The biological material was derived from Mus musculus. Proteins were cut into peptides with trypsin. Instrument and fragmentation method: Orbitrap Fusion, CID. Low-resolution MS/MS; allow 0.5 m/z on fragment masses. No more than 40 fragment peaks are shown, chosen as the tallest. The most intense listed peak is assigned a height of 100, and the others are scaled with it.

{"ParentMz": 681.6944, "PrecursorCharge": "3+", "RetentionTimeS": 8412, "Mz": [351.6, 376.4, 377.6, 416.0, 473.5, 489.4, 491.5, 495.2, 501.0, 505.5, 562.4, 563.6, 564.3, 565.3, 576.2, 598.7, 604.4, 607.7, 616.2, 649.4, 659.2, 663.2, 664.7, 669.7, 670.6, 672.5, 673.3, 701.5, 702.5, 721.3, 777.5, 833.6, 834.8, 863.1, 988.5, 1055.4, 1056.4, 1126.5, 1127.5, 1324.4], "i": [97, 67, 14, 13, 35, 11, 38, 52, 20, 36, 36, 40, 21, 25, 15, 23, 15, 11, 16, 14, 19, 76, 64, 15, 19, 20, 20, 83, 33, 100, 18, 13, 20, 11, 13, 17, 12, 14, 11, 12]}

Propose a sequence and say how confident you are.
AIEEELQEIASEPIDK(tmt)
Confidence: 99%

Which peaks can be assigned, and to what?
- 351.6: y_4++
- 701.5: y_4
- 663.2: b_12-H2O++
- 376.4: y_1
- 495.2: y_7++
- 563.6: b_10++
- 491.5: y_2
- 702.5: y_4 13C
- 834.8: b_15++
- 1055.4: b_9
- 616.2: y_9++
- 604.4: y_3
- 1126.5: b_10
- 416.0: y_5++
- 988.5: y_7
- 1056.4: b_9 13C
- 1127.5: b_10 13C
- 607.7: b_11++ or y_9-NH3++